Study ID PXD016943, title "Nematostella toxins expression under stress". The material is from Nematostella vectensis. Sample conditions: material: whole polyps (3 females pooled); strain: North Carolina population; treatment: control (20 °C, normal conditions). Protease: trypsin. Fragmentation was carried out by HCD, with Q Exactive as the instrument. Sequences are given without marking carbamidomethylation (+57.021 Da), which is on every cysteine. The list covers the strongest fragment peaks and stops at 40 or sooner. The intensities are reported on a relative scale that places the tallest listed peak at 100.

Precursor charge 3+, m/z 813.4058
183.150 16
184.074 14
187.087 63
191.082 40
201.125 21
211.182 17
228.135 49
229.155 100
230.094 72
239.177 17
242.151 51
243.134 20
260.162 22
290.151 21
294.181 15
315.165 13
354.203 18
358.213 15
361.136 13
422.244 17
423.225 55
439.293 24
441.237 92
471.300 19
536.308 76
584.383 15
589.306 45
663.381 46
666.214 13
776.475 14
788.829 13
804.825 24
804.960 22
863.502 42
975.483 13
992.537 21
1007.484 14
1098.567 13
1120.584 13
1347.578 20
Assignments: y2 (294.181), y3 (422.244), y5 (663.381), y6 (776.475), y7 (863.502), y8 (992.537), b1 (230.094), b2 (361.136), b11 (1347.578)
Match: [Carbamyl]-WMENSDKANLDVESLLQQFK (weak)